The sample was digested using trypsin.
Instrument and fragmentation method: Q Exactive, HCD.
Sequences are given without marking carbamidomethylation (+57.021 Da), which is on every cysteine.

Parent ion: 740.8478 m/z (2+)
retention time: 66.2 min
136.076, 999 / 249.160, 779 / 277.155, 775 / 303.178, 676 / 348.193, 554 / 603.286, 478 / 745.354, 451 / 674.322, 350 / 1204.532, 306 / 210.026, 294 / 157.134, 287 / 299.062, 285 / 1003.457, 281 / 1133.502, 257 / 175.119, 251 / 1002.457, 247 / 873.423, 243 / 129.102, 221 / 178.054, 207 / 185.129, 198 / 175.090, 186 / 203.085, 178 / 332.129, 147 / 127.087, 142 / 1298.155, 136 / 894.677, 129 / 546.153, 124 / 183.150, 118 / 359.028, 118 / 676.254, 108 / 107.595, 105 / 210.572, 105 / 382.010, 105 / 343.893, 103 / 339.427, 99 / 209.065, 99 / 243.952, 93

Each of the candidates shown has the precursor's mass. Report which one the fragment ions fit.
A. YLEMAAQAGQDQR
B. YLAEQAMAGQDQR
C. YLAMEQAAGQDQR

Option C. Matched b and y ion counts: 7 for A, 8 for B and 11 for C.

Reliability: very strong
Identified fragments:
m/z 136.076: imm Y
m/z 157.134: int LA-CO
m/z 175.090: int AM-CO
m/z 175.119: y1
m/z 185.129: int LA
m/z 203.085: int AM
m/z 249.160: a2
m/z 277.155: b2
m/z 303.178: y2
m/z 332.129: int AME
m/z 348.193: b3
m/z 603.286: y5
m/z 674.322: y6
m/z 745.354: y7
m/z 873.423: y8
m/z 1002.457: y9
m/z 1003.457: y9 isotope
m/z 1133.502: y10
m/z 1204.532: y11